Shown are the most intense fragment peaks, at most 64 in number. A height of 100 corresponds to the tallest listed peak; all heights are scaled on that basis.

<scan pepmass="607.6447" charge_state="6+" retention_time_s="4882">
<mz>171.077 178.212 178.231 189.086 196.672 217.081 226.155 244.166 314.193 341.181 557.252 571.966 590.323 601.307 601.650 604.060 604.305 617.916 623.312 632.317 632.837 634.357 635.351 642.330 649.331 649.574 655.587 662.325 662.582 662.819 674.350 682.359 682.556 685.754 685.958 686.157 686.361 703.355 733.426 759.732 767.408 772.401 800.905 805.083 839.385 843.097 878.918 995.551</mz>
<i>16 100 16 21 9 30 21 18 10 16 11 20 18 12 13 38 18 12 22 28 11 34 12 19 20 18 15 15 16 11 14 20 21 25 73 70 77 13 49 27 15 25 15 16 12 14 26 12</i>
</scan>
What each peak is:
189.086  a(2)
217.081  b(2)
226.155  y(2)-H2O
244.166  y(2)
341.181  y(3)-NH3
557.252  b(5)
623.312  int PKDPAN
634.357  y(5)
674.350  b(12)-H2O++
733.426  y(6)
805.083  y(22)+++
839.385  b(8)
878.918  y(16)++
995.551  y(8)
Peptide: TDPKDPANYILHAVLVHSGDNHGGHYVVYLNPK (prob. 90%)
Calculated mass: 3639.8223 Da | Error: +0.6 ppm | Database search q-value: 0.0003 | Protein match: Ubiquitin carboxyl-terminal hydrolase 7 (USP7, Q93009) | Order taken from the database: T1-D2, P3-D5, P6-N8, Y9-L11, H12-H17, S18-H25, Y26-V27, Y29-N31, P32-K33

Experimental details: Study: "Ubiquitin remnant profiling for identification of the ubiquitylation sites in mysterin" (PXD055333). The sample under study is from Homo sapiens. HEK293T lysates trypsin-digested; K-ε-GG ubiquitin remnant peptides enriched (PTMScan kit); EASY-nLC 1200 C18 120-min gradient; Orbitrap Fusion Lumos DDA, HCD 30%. Recorded for this sample: strain: HEK293T; material: cells; genotype: mysterin RING finger mutant (H4014N) overexpression; extract: K-ε-GG ubiquitin remnant peptide enrichment. The proteins underwent trypsin digestion. Instrument: Orbitrap Fusion Lumos, HCD.